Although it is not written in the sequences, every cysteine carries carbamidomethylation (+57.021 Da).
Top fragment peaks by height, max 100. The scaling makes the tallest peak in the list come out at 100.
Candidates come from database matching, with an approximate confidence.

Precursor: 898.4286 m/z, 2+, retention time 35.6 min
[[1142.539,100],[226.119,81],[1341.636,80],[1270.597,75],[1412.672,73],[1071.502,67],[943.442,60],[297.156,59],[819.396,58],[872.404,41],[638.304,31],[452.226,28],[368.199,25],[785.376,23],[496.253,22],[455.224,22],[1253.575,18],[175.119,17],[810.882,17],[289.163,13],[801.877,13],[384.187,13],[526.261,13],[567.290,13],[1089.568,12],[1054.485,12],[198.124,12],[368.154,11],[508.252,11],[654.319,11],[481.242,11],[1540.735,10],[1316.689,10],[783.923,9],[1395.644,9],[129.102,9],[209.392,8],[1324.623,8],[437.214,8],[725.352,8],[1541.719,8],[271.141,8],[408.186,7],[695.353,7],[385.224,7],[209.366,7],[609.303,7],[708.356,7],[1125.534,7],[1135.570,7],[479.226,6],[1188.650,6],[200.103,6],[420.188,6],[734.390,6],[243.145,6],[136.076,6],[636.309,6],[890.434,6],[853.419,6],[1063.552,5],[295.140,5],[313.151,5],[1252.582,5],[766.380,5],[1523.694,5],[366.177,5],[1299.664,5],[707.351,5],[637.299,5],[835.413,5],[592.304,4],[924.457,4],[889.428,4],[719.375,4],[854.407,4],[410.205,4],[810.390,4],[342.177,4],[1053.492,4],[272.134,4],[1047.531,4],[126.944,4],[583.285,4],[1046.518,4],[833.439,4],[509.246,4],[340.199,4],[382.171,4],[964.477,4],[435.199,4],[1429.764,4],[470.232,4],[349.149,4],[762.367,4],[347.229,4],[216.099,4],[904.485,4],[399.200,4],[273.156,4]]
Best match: ASPQAAQAQASFWYNR (prob. 0.99)
Explained intensity: 77%
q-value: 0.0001
Protein match: Uncharacterized protein (TGGT1_211250, S7UJP9)
Precursor neutral mass: 1794.843 Da
Ions assigned:
* 136.08 = imm(Y)
* 175.12 = y1+
* 198.12 = int(PQ-CO)
* 200.10 = int(QA)
* 226.12 = int(PQ)
* 271.14 = int(QAA)
* 272.13 = y2-NH3+
* 289.16 = y2+
* 295.14 = int(SPQ-H2O)
* 297.16 = int(PQA)
* 313.15 = int(SPQ)
* 342.18 = int(AAQA)
* 366.18 = b4-H2O+
* 384.19 = b4+
* 399.20 = int(QAAQ)
* 435.20 = y3-NH3+
* 437.21 = b5-H2O+
* 452.23 = y3+
* 455.22 = b5+
* 496.25 = int(PQAAQ)
* 508.25 = b6-H2O+
* 526.26 = b6+
* 567.29 = int(PQAAQA)
* 636.31 = b7-H2O+
* 637.30 = b7-NH3+
* 638.30 = y4+
* 654.32 = b7+
* 707.35 = b8-H2O+
* 725.35 = b8+
* 785.38 = y5+
* 810.39 = y14-H2O++
* 810.88 = y14-NH3++
* 819.40 = y14++
* 835.41 = b9-H2O+
* 853.42 = b9+
* 872.40 = y6+
* 889.43 = precursor-H2O++
* 924.46 = b10+
* 943.44 = y7+
* 1053.49 = y8-H2O+
* 1071.50 = y8+
* 1142.54 = y9+
* 1252.58 = y10-H2O+
* 1253.58 = y10-NH3+
* 1270.60 = y10+
* 1341.64 = y11+
* 1395.64 = y12-NH3+
* 1412.67 = y12+
* 1523.69 = y13-NH3+
* 1540.74 = y13+

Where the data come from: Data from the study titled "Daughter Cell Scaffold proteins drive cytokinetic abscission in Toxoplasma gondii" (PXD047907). This one is from Toxoplasma gondii GT1. Sample conditions: material: tachyzoites. Peptides were produced with trypsin as the protease. The mass spectrometer used for acquisition was Q Exactive.